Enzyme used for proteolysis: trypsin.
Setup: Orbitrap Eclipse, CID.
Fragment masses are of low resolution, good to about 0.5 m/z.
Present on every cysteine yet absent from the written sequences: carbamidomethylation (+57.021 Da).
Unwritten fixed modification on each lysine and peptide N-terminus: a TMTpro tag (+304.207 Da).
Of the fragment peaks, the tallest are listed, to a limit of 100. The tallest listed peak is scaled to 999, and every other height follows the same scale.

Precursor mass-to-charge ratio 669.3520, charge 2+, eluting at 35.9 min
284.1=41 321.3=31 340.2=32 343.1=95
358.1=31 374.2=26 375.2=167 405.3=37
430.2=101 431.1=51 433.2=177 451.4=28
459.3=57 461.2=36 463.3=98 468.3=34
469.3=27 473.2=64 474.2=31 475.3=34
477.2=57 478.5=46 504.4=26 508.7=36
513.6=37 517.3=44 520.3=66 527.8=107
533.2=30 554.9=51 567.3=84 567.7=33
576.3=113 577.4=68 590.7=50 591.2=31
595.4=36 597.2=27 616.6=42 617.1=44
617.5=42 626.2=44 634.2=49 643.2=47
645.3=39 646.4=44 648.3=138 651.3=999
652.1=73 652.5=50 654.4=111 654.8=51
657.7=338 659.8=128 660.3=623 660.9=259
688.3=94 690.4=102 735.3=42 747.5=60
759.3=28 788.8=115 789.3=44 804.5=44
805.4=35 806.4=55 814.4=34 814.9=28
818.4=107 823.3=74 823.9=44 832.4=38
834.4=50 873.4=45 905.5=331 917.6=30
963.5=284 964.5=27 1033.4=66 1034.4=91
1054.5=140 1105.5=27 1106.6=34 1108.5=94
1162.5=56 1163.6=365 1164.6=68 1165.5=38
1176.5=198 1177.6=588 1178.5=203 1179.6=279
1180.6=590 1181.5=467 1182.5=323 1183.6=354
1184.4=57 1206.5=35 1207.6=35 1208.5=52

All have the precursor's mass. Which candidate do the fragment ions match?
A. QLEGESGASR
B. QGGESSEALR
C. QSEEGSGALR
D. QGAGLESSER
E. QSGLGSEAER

QSGLGSEAER, option E.

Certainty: confident
Labelled peaks: 375.2 = y3, 591.2 = y5, 648.3 = y6, 818.4 = y8, 905.5 = y9, 433.2 = b1, 520.3 = b2, 690.4 = b4, 747.5 = b5, 834.4 = b6, 963.5 = b7, 1034.4 = b8, 1163.6 = b9, 405.3 = a1, 806.4 = a6, 660.3 = prec-H2O^2+, 964.5 = b7 13C, 1164.6 = b9 13C